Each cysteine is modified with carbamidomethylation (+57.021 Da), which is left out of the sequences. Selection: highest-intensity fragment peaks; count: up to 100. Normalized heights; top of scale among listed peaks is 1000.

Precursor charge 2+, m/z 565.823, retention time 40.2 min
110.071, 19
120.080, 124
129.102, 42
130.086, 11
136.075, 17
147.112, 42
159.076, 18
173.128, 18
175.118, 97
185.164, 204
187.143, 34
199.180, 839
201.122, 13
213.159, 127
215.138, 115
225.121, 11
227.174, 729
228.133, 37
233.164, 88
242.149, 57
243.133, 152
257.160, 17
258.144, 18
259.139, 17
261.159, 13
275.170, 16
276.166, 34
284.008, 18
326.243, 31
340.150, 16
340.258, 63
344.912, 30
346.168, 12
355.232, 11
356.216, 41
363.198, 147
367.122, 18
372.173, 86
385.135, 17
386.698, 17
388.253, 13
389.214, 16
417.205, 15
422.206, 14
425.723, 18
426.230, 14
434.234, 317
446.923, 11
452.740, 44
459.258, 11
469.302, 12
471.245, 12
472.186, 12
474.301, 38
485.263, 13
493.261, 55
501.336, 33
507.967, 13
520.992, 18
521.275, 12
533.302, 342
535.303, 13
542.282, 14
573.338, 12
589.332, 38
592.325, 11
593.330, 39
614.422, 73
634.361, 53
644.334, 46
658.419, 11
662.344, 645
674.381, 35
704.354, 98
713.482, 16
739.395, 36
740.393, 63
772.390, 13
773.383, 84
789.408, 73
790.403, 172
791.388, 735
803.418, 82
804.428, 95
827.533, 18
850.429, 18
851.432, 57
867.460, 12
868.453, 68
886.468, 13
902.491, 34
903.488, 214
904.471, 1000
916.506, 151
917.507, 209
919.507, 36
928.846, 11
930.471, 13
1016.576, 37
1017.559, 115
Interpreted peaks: {"internal AS": 159.076, "y1+": 175.118, "a2+": 199.180, "internal LQ[Deamidated]-CO": 215.138, "b2+": 227.174, "internal LQ[Deamidated]": 243.133, "internal VAS": 258.144, "y2-NH3+": 259.139, "y2+": 276.166, "b3+": 340.258, "y3-NH3+": 346.168, "internal LLQ[Deamidated]": 356.216, "y3+": 363.198, "internal LQ[Deamidated]E": 372.173, "y4-NH3+": 417.205, "y4+": 434.234, "y8++": 452.740, "b4+": 469.302, "internal LQ[Deamidated]EV": 471.245, "internal LLQ[Deamidated]E": 485.263, "y5+": 533.302, "y6-H2O+": 644.334, "y6+": 662.344, "y7-H2O+": 773.383, "y7+": 791.388, "y8-H2O+": 886.468, "y8+": 904.471, "y9+": 1017.559}
Likeliest peptide: LLLQ[Deamidated]EVASTR (high, 99%)
Mods: deamidation on Q4
Chemical formula: C49H87N13O17
Calculated mass: 1129.6343 Da
From protein: ATP-dependent RNA helicase homolog DQX1 (DQX1, Q8TE96)
Taxon: Homo sapiens

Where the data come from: The sample material stems from Homo sapiens. The enzyme used for digestion was trypsin. Fragmentation type: HCD.